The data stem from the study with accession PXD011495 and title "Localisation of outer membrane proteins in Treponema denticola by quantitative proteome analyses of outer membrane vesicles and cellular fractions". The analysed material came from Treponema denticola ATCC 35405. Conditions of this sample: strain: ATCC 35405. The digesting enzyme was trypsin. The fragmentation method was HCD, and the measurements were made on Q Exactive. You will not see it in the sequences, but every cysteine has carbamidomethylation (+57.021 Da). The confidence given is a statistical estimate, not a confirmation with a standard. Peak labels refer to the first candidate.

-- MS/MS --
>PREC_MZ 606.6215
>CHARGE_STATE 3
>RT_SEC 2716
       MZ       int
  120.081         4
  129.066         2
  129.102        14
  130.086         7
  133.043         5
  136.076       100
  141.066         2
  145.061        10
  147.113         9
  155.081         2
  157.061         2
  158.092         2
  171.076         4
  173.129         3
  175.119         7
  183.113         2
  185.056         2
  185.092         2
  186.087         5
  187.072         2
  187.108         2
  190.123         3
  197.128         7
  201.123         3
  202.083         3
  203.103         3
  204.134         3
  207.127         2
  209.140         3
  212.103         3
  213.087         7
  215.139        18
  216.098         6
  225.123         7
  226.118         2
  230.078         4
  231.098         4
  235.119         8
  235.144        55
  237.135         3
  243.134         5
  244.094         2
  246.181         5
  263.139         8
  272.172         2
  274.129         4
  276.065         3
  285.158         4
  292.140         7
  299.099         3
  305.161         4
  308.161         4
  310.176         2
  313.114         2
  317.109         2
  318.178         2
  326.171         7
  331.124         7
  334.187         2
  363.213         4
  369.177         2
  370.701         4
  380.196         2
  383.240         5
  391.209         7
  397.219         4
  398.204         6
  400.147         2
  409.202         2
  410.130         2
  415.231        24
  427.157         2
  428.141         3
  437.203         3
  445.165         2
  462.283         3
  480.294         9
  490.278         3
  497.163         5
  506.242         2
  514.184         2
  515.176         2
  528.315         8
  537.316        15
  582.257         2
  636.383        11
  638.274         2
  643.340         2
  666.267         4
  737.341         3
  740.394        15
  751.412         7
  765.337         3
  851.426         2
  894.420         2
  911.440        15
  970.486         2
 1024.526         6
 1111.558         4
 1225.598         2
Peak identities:
147.113 → y1
246.181 → y2
383.240 → y3
480.294 → y4
537.316 → y5
636.383 → y6
751.412 → y7
911.440 → y8
1024.526 → y9
1111.558 → y10
1225.598 → y11
263.139 → b2
129.102 → y1-H2O
130.086 → y1-NH3
462.283 → y4-H2O
894.420 → y8-NH3
235.144 → a2
129.066 → GA internal
145.061 → SG internal
155.081 → GP internal
173.129 → SL-CO internal
183.113 → SL-H2O internal
187.072 → AD internal
187.108 → VS internal
201.123 → SL internal
202.083 → NS internal
209.140 → HV-CO internal
216.098 → SGA internal
230.078 → DN internal
235.119 → PH internal
237.135 → HV internal
244.094 → GAD internal
276.065 → CD internal
292.140 → GPH internal
299.099 → DNS-H2O internal
317.109 → DNS internal
331.124 → SGAD internal
334.187 → PHV internal
369.177 → DVGP internal
391.209 → VGPH internal
133.043 → immonium C(cam)
136.076 → immonium Y
Proposed sequence: YVSGADNSLCDVGPHVK
Assignment confidence: secure
Mods: only the fixed ones | Precursor mass error: +0.7 ppm | Backbone bonds with an ion: 12 of 16 | Residues whose order the peaks leave open: Y1-V2, S3-D6